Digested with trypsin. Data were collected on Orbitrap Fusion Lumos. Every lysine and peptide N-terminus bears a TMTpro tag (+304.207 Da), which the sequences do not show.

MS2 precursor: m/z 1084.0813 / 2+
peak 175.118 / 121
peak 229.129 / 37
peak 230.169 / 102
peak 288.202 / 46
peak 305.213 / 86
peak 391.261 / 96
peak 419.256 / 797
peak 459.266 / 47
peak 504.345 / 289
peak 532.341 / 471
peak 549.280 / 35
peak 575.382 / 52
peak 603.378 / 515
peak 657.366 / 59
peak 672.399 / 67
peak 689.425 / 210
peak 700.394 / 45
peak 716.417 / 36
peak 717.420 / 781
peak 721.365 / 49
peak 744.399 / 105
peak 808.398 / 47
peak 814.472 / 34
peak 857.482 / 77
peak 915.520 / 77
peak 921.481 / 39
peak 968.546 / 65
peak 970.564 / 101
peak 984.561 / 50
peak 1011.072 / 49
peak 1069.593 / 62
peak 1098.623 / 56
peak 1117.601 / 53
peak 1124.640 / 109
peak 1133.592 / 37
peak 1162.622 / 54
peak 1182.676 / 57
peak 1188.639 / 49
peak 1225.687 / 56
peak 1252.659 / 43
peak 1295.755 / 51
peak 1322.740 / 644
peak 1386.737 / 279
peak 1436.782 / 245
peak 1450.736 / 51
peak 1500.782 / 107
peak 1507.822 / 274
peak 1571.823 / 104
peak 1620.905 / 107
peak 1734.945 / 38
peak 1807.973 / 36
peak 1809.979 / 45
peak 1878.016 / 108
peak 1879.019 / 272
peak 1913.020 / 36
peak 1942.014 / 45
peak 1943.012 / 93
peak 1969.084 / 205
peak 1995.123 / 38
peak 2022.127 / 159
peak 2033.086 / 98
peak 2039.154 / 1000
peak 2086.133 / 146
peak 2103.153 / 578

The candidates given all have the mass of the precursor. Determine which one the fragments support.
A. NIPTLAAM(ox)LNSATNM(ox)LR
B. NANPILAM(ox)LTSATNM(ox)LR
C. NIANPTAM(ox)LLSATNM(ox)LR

Candidate C: NIANPTAM(ox)LLSATNM(ox)LR.

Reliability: 0.99
Labelled peaks: 175.118 -> y1, 288.202 -> y2, 305.213 -> whole tag, 391.261 -> a1, 419.256 -> b1, 504.345 -> a2, 532.341 -> b2, 549.280 -> y4, 575.382 -> a3, 603.378 -> b3, 657.366 -> y6-CH4SO, 689.425 -> a4, 700.394 -> b4-NH3, 717.420 -> b4, 721.365 -> y6, 744.399 -> y7-CH4SO, 808.398 -> y7, 814.472 -> b5, 857.482 -> y8-CH4SO, 915.520 -> b6, 921.481 -> y8, 968.546 -> b7-H2O, 970.564 -> y9-CH4SO, 1069.593 -> b8-CH4SO, 1117.601 -> y10-CH4SO, 1133.592 -> b8, 1182.676 -> b9-CH4SO, 1188.639 -> y11-CH4SO, 1295.755 -> b10-CH4SO, 1386.737 -> y13-CH4SO, 1450.736 -> y13, 1500.782 -> y14-CH4SO, 1571.823 -> y15-CH4SO